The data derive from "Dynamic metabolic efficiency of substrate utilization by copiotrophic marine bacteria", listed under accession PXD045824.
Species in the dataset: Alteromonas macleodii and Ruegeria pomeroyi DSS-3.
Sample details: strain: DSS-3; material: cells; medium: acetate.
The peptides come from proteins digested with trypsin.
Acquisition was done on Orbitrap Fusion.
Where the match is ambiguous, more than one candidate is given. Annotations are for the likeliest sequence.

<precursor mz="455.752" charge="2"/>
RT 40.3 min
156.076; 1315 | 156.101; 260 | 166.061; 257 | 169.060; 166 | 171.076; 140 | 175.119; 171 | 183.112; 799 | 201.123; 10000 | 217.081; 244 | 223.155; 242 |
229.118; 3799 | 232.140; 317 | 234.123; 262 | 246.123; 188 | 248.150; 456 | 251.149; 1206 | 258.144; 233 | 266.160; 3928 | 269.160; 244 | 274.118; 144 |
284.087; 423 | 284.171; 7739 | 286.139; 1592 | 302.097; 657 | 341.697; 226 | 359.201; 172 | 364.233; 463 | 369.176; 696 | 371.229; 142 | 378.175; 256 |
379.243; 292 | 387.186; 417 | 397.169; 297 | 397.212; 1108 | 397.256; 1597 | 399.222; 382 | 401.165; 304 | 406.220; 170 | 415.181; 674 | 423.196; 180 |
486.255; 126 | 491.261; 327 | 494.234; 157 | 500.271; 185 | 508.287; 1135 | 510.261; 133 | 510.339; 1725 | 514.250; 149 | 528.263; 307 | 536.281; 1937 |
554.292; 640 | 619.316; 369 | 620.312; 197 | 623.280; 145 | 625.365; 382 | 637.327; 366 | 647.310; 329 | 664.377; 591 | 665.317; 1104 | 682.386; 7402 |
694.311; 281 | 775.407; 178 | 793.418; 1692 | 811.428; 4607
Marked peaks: a(2) 201.123, y(2) 284.171, y(6) 682.386, y(7) 811.428, y(2)-H2O 266.160, b(2) 229.118, y(4) 510.339, y(7)-H2O 793.418, y(3) 397.256, b(3) 286.139, internal-IH 251.149, y(7)-H2O²⁺ 397.212, internal-EGDI 415.181, internal-EGD 302.097, y(6)-H2O 664.377, internal-IIH 364.233, internal-EGD-H2O 284.087, y(5) 625.365, internal-GDII 399.222, b(4) 401.165, y(3)-H2O 379.243, internal-IH-CO 223.155, a(3) 258.144, y(6)²⁺ 341.697, y(7)²⁺ 406.220, b(5) 514.250, a(5) 486.255
Rank 1: VEGDIIHK 0.99
Mods: none; Share of listed intensity explained: 78%; Cleavages seen: 6 of 7; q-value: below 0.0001; Species: Ruegeria pomeroyi; Observed mass: 909.489 Da; Residues whose order the peaks leave open: H7-K8